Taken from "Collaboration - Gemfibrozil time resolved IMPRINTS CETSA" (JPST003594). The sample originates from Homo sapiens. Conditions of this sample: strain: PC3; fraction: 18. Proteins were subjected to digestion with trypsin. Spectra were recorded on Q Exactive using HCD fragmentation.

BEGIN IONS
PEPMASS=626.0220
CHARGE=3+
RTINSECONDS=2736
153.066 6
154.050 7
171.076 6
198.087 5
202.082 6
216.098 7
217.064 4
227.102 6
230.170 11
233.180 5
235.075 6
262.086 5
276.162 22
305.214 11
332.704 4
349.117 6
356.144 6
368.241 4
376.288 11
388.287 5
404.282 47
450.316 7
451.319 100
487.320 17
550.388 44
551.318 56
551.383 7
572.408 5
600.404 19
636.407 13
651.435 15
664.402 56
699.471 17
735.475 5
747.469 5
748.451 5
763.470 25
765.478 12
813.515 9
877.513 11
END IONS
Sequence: (+304.21)-VM(+15.99)LVNSM(+15.99)NTVK(+304.21) [0.99]
Calculated monoisotopic mass: 1875.0455 Da
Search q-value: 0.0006
Source protein: Vinculin (VCL, P18206)
Protein's organism: Homo sapiens
Residues the ladder does not order: S6-M7
Peak assignments:
198.087 → int NT-H2O
202.082 → int NS
216.098 → int NT
217.064 → int SM(+15.99)-H2O
235.075 → int SM(+15.99)
262.086 → int M(+15.99)N
305.214 → whole tag
349.117 → int NSM(+15.99)
376.288 → a1
404.282 → b1
451.319 → y1
487.320 → b2-CH4SO
550.388 → y2
551.318 → b2
600.404 → b3-CH4SO
636.407 → a3
651.435 → y3
664.402 → b3
699.471 → b4-CH4SO
735.475 → a4
747.469 → y4-H2O
748.451 → y4-NH3
763.470 → b4
765.478 → y4
813.515 → b5-CH4SO
877.513 → b5